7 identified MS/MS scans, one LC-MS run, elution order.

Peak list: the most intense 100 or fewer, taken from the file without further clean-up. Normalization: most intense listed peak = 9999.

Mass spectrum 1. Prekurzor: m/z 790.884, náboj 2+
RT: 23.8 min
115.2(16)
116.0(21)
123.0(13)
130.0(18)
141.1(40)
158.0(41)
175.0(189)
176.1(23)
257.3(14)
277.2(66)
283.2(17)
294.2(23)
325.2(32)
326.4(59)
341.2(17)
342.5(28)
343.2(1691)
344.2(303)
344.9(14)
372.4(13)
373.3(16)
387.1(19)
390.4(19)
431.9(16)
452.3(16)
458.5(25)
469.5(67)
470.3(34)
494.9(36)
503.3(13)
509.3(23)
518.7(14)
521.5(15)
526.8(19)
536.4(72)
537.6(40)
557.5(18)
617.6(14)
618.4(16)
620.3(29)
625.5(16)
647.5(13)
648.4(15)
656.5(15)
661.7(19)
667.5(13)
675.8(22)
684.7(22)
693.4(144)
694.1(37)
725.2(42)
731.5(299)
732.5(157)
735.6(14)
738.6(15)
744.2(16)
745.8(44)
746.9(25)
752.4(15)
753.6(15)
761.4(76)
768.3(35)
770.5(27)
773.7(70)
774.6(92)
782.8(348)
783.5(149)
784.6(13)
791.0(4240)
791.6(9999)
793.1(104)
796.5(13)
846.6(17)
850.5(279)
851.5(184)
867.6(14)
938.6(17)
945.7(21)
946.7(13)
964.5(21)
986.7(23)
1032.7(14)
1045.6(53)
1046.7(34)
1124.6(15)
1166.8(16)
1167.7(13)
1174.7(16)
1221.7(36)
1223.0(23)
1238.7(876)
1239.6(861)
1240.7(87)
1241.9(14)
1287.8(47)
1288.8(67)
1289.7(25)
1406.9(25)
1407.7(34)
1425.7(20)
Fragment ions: y3 = 343.2, b10 = 1238.7, b10 isotope = 1239.6, y6 = 731.5, b7 = 850.5, y1 = 175.0, b7 isotope = 851.5, y6 isotope = 732.5, b4 = 536.4, b2-NH3 = 277.2, y3-NH3 = 326.4, y9 = 1045.6, y11 = 1287.8, b10-NH3 = 1221.7, y9 isotope = 1046.7
Possible sequences: {"HRLEQADIC[+57.0215]DPAR": 0.99}
PTMs: carbamidomethylation on C9
Formula: C64H105N23O22S
Matched intensity: 22%
Backbone bonds with an ion: 5 of 12

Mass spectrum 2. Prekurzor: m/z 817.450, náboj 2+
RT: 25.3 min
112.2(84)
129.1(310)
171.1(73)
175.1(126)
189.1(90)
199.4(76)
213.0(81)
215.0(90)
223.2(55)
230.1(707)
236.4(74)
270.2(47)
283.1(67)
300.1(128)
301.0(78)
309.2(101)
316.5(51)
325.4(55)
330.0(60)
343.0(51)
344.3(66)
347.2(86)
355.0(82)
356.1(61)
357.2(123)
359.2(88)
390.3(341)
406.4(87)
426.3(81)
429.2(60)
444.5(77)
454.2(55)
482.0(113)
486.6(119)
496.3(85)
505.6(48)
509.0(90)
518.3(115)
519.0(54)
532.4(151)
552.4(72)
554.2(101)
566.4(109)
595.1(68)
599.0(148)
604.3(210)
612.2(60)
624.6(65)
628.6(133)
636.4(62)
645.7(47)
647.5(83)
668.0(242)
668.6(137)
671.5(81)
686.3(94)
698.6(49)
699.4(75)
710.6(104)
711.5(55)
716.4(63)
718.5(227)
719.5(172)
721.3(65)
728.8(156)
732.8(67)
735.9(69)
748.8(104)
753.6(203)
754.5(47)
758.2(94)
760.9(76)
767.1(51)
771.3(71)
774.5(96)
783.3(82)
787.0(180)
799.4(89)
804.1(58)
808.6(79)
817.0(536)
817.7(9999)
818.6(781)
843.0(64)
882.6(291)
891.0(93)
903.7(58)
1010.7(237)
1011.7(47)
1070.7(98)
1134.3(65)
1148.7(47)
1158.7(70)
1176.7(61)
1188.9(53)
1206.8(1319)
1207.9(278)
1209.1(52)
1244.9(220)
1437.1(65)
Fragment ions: y11 = 1206.8, y4 = 390.3, y8 = 882.6, y11 isotope = 1207.9, y12 2+ = 668.0, y9 = 1010.7, y13 2+ = 718.5, b11 = 1244.9, y7 = 753.6, b3 = 300.1, y1 = 175.1, b2 = 199.4, b6 = 624.6, y7 isotope = 754.5
Possible sequences: {"VVTKPVKEFTDSAGR": 0.99}
PTMs: none
Formula: C72H120N20O23
Matched intensity: 17%
Backbone bonds with an ion: 8 of 14

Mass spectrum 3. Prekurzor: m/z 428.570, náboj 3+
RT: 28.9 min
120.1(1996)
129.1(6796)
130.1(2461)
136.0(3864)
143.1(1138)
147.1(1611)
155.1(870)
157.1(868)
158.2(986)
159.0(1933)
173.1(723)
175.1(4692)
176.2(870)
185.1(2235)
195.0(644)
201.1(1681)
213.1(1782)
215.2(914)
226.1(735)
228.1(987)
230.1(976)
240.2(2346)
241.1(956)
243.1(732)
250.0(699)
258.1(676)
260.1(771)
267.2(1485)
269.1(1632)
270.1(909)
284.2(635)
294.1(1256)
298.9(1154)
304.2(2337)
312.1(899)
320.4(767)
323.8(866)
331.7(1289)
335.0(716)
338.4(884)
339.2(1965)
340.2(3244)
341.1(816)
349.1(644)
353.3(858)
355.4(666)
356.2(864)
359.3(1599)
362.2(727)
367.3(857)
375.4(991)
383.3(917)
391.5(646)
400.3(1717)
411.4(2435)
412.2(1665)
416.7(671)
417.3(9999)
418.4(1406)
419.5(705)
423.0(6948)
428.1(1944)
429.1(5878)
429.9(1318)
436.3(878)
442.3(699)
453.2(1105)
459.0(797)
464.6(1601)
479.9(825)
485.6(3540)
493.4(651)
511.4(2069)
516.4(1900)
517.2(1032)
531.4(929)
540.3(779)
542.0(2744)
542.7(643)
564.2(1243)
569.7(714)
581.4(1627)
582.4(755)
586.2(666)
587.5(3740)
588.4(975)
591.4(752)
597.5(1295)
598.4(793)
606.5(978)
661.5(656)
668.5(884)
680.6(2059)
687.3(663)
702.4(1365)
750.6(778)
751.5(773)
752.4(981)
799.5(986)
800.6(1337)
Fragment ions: y3 = 417.3, precursor-H2O 3+ = 423.0, y1 = 175.1, y5 = 587.5, b6-H2O 2+ or b3-NH3 = 340.2, b2-H2O = 240.2, y2 = 304.2, b3-H2O = 339.2, y4 = 516.4, y7 2+ or y3-NH3 = 400.3, y8 2+ = 464.6, y3 isotope = 418.4, y6 = 702.4, y7 = 799.5, a2 = 230.1, y5 isotope = 588.4, b2 = 258.1
Possible sequences: {"QEVKPDAVIER": 0.99}
PTMs: none
Formula: C55H94N16O19
Matched intensity: 31%
Backbone bonds with an ion: 9 of 10

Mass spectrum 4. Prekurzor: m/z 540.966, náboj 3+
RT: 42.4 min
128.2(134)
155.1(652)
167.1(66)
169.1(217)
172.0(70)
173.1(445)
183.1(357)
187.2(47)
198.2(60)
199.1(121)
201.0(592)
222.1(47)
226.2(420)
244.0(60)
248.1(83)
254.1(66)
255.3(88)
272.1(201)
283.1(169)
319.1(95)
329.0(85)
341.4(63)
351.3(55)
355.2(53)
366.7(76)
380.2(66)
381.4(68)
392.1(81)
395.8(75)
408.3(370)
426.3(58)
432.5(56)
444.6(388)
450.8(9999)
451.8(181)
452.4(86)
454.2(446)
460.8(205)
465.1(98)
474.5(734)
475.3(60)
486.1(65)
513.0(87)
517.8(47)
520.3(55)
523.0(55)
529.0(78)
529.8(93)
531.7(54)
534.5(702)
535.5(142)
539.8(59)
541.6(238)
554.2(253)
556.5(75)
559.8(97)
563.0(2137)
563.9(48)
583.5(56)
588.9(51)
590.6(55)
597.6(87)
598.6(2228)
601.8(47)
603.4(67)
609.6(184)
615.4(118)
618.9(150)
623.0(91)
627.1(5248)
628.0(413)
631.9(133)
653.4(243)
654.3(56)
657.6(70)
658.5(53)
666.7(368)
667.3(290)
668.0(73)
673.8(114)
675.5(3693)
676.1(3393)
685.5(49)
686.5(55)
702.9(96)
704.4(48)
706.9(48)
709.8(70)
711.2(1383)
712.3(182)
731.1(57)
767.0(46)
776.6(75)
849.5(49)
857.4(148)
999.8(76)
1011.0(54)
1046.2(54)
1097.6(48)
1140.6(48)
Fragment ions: y13 3+ = 450.8, y12 2+ = 627.1, y13 2+ or b14 2+ = 675.5, y11 2+ = 598.6, y10 2+ = 563.0, y14 2+ = 711.2, y9 2+ = 534.5, b2 = 201.0, a2 = 173.1, b5-H2O = 408.3, b2-H2O = 183.1, b7 = 554.2
Possible sequences: {"EAAPGAGPLSLTQRPR": 0.99}
PTMs: none
Formula: C69H117N23O22
Matched intensity: 66%
Backbone bonds with an ion: 6 of 15
Source protein: Delta-aminolevulinic acid dehydratase (hemB, A0AAX3WFN2)
Residues: 16-31

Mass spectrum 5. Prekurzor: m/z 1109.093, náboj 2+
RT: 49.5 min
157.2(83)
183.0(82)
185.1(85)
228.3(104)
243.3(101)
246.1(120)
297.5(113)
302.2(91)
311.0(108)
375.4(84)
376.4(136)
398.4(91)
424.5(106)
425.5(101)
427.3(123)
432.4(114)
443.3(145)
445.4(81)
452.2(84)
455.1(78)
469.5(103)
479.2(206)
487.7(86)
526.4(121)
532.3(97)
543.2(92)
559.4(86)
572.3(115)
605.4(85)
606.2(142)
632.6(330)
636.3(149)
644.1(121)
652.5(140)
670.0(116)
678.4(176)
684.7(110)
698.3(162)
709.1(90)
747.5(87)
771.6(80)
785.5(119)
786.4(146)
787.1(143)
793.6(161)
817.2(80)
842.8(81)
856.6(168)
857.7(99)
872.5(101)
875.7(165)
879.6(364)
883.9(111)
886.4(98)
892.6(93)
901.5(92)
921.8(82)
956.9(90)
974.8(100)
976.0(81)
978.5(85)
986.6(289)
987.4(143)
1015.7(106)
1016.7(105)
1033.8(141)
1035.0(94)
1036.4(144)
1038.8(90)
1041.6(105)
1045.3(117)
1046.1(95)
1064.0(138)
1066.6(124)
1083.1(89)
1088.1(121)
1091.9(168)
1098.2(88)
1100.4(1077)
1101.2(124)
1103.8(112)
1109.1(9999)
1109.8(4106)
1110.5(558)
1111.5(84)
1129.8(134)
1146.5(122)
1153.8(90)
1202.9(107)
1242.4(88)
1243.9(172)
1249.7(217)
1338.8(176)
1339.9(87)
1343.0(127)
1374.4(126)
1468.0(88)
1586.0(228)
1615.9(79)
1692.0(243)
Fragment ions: precursor-H2O 2+ = 1100.4, y6 = 632.6, y15 = 1692.0, b14 = 1586.0, b11 = 1243.9, y8 = 875.7, b12 = 1343.0, b4 = 427.3, b5 = 526.4, y2 = 246.1, y19 2+ = 1045.3, y10 = 1103.8, y11 = 1202.9, b9 = 1015.7, y2-H2O = 228.3, y9 = 974.8, y7 = 747.5, y3 = 375.4
Possible sequences: {"KGQIVTC[+57.0215]EVVEVKDSGLEVK": 0.99}
PTMs: carbamidomethylation on C7
Formula: C95H165N25O33S
Matched intensity: 13%
Backbone bonds with an ion: 11 of 19
Source protein: 30S ribosomal protein S1 (rpsA, A0A1S1P200)
Residues: 459-478

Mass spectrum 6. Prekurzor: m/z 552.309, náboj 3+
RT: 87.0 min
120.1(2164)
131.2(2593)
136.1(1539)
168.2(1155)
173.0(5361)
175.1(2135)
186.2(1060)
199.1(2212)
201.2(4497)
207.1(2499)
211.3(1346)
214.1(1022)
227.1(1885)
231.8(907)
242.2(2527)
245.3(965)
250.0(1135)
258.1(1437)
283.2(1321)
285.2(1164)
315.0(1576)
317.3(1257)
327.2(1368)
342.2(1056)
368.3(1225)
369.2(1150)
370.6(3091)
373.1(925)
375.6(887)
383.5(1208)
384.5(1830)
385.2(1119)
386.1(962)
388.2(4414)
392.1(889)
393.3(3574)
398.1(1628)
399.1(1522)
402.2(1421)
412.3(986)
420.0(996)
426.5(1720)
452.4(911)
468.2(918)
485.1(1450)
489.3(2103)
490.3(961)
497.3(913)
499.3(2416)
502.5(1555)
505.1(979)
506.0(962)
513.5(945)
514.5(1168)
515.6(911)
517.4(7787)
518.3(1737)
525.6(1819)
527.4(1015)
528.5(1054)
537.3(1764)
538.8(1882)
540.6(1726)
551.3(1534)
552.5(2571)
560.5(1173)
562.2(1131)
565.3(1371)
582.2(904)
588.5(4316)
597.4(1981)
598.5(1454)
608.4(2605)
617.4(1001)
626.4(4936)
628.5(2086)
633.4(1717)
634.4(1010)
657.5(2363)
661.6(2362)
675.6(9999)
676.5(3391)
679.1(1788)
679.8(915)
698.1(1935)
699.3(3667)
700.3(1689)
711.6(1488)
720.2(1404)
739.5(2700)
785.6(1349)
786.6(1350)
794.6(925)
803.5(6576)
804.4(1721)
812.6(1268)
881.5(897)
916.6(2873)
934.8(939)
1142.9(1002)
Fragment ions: y7 = 675.6, y5 = 517.4, y8 = 803.5, a2 = 173.0, b7 = 626.4, b2 = 201.2, y4 = 388.2, y6 = 588.5, y14 2+ = 699.3, y7 isotope = 676.5, b8 2+ = 370.6, y9 = 916.6, b8 = 739.5, b7-H2O = 608.4, y1 = 175.1, y5 isotope = 518.3, y8 isotope = 804.4, b3 = 258.1, y8 2+ = 402.2, y3 = 317.3
Possible sequences: {"AEGGVVLILQSAEAAAR": 0.99}
PTMs: none
Formula: C71H123N21O24
Matched intensity: 40%
Backbone bonds with an ion: 11 of 16

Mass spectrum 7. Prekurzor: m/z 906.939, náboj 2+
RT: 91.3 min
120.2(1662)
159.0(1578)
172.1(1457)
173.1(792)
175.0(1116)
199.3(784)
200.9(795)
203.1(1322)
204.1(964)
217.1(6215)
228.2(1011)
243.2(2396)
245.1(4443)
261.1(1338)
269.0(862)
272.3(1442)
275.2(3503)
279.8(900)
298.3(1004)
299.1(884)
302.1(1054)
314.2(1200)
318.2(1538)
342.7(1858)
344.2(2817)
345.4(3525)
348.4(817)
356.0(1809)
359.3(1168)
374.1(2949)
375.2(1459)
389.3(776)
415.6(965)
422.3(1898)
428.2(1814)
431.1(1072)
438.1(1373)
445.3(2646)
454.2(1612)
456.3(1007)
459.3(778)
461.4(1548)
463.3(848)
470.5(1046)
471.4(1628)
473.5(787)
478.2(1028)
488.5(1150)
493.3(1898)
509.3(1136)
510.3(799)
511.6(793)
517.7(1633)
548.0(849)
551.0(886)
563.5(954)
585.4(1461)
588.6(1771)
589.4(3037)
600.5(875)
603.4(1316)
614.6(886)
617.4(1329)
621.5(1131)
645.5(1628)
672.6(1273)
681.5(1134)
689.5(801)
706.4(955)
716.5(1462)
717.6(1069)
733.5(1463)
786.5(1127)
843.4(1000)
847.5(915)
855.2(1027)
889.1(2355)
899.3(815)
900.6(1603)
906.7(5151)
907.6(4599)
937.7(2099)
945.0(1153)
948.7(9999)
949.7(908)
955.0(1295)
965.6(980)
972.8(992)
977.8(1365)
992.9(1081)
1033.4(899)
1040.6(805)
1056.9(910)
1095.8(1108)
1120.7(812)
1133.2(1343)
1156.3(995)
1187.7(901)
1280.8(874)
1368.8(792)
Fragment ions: y9 = 948.7, a2 = 217.1, b2 = 245.1, y3 = 275.2, y6-NH3 = 589.4, b3 = 374.1, b4 = 445.3, y4 = 422.3, y5 = 493.3, Imm-F = 120.2, y9 isotope = 949.7, y13 = 1368.8
Possible sequences: {"MIEAADSFPMNLAFAGK": 0.99}
PTMs: none
Formula: C81H125N19O24S2
Matched intensity: 26%
Backbone bonds with an ion: 7 of 16
Source protein: Urease subunit alpha (ureC, A0AAX3W9K3)
Residues: 187-203

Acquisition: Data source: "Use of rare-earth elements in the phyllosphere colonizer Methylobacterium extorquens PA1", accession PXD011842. The sample was sourced from Methylorubrum extorquens PA1. Conditions of this sample: strain: PA1; material: bacterial cells. Digestion was done with trypsin. MS instrument: Orbitrap Fusion | fragmentation: HCD. Low-resolution MS/MS; allow 0.5 m/z on fragment masses.